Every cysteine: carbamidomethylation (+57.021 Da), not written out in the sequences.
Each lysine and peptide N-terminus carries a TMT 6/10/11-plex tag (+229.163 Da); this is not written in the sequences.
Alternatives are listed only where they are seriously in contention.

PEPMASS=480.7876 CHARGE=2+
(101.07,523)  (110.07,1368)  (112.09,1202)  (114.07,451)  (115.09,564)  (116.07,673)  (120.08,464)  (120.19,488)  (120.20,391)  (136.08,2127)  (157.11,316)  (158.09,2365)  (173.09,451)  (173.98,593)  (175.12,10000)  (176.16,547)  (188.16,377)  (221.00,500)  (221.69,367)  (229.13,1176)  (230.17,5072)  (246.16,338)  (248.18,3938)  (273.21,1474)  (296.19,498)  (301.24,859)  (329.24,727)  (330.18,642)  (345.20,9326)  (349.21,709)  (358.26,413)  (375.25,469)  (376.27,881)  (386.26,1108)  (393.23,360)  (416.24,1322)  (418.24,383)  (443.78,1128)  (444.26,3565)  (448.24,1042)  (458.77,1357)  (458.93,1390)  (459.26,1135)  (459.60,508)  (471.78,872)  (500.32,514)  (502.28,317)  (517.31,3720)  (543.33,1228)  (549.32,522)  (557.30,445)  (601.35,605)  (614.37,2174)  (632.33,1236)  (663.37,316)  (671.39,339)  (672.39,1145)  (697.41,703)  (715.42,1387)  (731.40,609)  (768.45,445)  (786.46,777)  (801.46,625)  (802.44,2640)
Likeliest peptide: VDVATAR
How sure: high, 99%
Next best: -
PTMs: only the fixed ones; Calculated mass: 959.5603 Da; Error: +0.4 ppm; Bonds covered: 6 of 6; Source protein: CBS domain-containing protein (DQK91_06255, A0A6P1ZJS4); Residues: 570-576; Organism: Oceanidesulfovibrio marinus; Precursor neutral mass: 959.561 Da; Residues the ladder does not order: none
Annotated peaks: 175.12 y1 | 246.16 y2 | 418.24 y4 | 517.31 y5 | 632.33 y6 | 329.24 b1 | 444.26 b2 | 543.33 b3 | 614.37 b4 | 715.42 b5 | 157.11 y1-H2O | 158.09 y1-NH3 | 229.13 y2-NH3 | 330.18 y3-NH3 | 697.41 b5-H2O | 768.45 b6-H2O | 301.24 a1 | 471.78 precursor-H2O++ | 112.09 imm(R-NH3) | 230.17 whole tag

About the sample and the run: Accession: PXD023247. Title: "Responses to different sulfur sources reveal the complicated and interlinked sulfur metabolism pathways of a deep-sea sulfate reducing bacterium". The sample was obtained from Oceanidesulfovibrio marinus. Conditions of this sample: run type: fraction series; strain: CS1; material: cells. For digestion, trypsin was used. The fragmentation method was HCD, and the measurements were made on Q Exactive Plus.